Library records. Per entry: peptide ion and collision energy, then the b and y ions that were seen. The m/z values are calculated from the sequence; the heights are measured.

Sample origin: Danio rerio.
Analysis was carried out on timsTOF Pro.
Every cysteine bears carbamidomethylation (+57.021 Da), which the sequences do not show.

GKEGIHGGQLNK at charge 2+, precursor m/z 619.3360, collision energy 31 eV
(1052.548,136) y(10)
(977.516,290) b(10)
(923.506,68) y(9)
(866.484,222) y(8)
(864.432,191) b(9)
(753.400,999) y(7)
(736.374,142) b(8)
(679.352,240) b(7)
(622.331,191) b(6)
(616.341,444) y(6)
(559.320,247) y(5)
(502.298,154) y(4)
(485.272,358) b(5)
(374.240,302) y(3)
(372.188,228) b(4)
(315.166,611) b(3)
(261.156,179) y(2)

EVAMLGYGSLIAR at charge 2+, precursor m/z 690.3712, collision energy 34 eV
(1250.693,2) y(12)
(1151.624,85) y(11)
(1134.586,8) b(11)
(1080.587,94) y(10)
(1021.502,5) b(10)
(949.547,331) y(9)
(908.418,2) b(9)
(836.462,999) y(8)
(821.386,11) b(8)
(779.441,184) y(7)
(764.365,20) b(7)
(616.378,241) y(6)
(601.301,11) b(6)
(559.356,46) y(5)
(544.280,31) b(5)
(472.324,25) y(4)
(431.196,98) b(4)
(359.240,14) y(3)
(300.155,199) b(3)
(246.156,23) y(2)
(229.118,39) b(2)

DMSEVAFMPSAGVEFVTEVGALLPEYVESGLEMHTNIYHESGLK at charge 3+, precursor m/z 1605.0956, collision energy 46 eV
(1273.615,209) y(22)^2+
(1217.073,328) y(21)^2+
(911.364,999) b(8)
(780.323,477) b(7)
(633.255,477) b(6)
(562.218,790) b(5)

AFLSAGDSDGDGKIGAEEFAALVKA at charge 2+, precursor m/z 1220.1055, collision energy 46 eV
(1221.538,999) b(13)
(1036.422,327) b(11)
(864.373,872) b(9)
(719.445,618) y(7)
(662.314,890) b(7)
(501.340,872) y(5)
(430.302,799) y(4)
(419.229,490) b(4)
(317.218,472) y(3)
(218.150,164) y(2)

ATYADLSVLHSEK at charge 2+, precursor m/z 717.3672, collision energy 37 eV
(1261.642,403) y(11)
(1098.579,350) y(10)
(1071.547,894) b(10)
(1027.542,859) y(9)
(912.515,210) y(8)
(799.431,999) y(7)
(712.399,386) y(6)
(613.330,946) y(5)
(522.219,666) b(5)
(500.246,175) y(4)
(407.193,999) b(4)
(363.187,631) y(3)

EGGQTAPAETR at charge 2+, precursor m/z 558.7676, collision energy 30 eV
(987.485,384) y(10)
(873.442,173) y(8)
(745.384,173) y(7)
(644.336,999) y(6)
(573.299,346) y(5)
(476.246,211) y(4)
(372.151,384) b(4)

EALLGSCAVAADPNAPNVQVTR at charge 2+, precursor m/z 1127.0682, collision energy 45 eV
(1451.760,315) y(14)
(1440.679,108) b(15)
(1352.692,378) y(13)
(1281.655,288) y(12)
(1210.617,297) y(11)
(1158.546,342) b(12)
(1095.591,693) y(10)
(1043.519,495) b(11)
(998.538,360) y(9)
(972.482,99) b(10)
(901.445,360) b(9)
(884.495,486) y(8)
(813.458,999) y(7)
(802.376,513) b(8)
(731.339,324) b(7)
(716.405,396) y(6)
(602.362,405) y(5)
(571.309,369) b(6)
(503.294,765) y(4)
(484.277,549) b(5)
(427.255,252) b(4)
(375.235,423) y(3)
(314.171,513) b(3)
(276.167,342) y(2)

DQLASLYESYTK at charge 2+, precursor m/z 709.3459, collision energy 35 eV
(1174.599,125) y(10)
(1061.515,250) y(9)
(990.478,763) y(8)
(920.436,680) b(8)
(903.446,472) y(7)
(790.362,125) y(6)
(628.330,125) b(6)
(627.298,694) y(5)
(515.246,458) b(5)
(498.256,527) y(4)
(428.214,777) b(4)
(411.224,805) y(3)
(357.177,666) b(3)
(248.160,666) y(2)
(244.093,999) b(2)